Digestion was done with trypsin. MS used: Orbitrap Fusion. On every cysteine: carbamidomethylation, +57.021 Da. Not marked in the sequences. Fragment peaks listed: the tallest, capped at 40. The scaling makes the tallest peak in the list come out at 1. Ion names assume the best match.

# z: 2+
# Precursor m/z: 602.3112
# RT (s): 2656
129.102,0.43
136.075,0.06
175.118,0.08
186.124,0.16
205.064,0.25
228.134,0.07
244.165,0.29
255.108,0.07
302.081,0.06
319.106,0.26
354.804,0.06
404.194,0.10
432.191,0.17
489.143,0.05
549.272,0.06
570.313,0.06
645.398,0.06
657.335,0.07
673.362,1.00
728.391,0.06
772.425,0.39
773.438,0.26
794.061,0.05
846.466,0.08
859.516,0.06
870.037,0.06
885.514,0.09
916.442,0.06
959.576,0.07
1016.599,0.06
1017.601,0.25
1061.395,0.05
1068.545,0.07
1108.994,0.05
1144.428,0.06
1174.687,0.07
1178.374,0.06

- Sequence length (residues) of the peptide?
  A total of 11 residues.

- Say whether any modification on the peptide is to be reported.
  Yes, it bears oxidation on M1.

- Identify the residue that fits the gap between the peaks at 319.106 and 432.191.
  Measured gap 113.085 versus residue mass 113.084: a match to leucine or isoleucine (L/I).

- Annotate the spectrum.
  175.118 -> y1; 673.362 -> y6; 772.425 -> y7; 885.514 -> y8; 205.064 -> b2; 319.106 -> b3; 432.191 -> b4; 255.108 -> b3-CH4SO; 302.081 -> b3-NH3; 404.194 -> a4; 570.313 -> parent-CH4SO 2+; 228.134 -> internal NI

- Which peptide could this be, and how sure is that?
  M[+15.9949]GNIVPLNSSR
P(correct): 0.99

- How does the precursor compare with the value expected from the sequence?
  Expected m/z 602.3112; deviation +0.1 ppm.